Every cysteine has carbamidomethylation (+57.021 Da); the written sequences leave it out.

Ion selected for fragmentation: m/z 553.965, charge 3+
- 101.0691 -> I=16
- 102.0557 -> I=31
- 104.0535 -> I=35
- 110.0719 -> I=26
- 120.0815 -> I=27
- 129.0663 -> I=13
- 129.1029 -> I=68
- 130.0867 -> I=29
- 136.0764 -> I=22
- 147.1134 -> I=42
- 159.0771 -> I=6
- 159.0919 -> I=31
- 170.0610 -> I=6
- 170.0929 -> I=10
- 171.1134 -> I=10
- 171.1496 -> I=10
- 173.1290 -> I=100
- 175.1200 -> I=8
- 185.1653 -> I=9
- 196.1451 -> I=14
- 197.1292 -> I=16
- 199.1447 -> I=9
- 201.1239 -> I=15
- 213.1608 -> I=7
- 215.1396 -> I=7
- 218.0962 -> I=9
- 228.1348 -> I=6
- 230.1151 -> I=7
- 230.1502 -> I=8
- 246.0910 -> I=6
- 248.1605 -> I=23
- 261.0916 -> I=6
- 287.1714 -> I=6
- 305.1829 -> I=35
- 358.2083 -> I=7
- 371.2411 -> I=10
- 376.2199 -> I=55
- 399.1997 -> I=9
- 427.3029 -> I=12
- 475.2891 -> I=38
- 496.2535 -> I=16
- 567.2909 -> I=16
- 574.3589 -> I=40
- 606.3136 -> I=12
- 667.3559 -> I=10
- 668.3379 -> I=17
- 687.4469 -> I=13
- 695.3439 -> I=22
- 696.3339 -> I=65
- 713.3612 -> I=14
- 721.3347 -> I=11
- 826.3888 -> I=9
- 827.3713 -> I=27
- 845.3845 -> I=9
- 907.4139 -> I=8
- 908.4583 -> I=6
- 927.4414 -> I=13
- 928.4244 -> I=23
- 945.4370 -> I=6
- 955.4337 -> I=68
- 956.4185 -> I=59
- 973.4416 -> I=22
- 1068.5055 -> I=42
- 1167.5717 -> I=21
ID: QIDRAEMEIVVAGTK
Match probability: 0.99
Share of listed intensity explained: 63%
Cleavages seen: 8 of 14
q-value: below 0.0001
Protein: Polyribonucleotide nucleotidyltransferase (pnp, A0A0B7H0R7)
Residues: 167-181
Order not shown by the fragments: Q1-E6, M7-E8
Marked peaks: {"101.0691": "a(1)", "102.0557": "immonium E", "104.0535": "immonium M", "129.0663": "internal AG", "129.1029": "y(1)-H2O", "130.0867": "y(1)-NH3", "147.1134": "y(1)", "159.0771": "internal GT", "171.1134": "internal VA", "171.1496": "internal VV-CO", "185.1653": "internal IV-CO", "199.1447": "internal VV", "213.1608": "internal IV", "228.1348": "internal VAG", "230.1151": "internal AGT", "230.1502": "y(2)-H2O", "248.1605": "y(2)", "261.0916": "internal EM", "287.1714": "y(3)-H2O", "305.1829": "y(3)", "358.2083": "y(4)-H2O", "376.2199": "y(4)", "475.2891": "y(5)", "496.2535": "b(4)-NH3", "567.2909": "b(5)-NH3", "574.3589": "y(6)", "687.4469": "y(7)", "695.3439": "b(6)-H2O", "696.3339": "b(6)-NH3", "713.3612": "b(6)", "826.3888": "b(7)-H2O", "827.3713": "b(7)-NH3", "955.4337": "b(8)-H2O", "956.4185": "b(8)-NH3", "973.4416": "b(8)"}

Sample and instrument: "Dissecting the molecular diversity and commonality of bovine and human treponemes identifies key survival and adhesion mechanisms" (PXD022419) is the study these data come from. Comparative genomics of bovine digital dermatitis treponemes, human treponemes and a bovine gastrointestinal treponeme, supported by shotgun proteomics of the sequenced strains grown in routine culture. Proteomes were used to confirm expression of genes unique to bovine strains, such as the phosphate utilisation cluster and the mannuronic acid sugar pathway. The sample: material: cell pellet. Proteins were proteolysed with trypsin. Analysis was carried out on Q Exactive.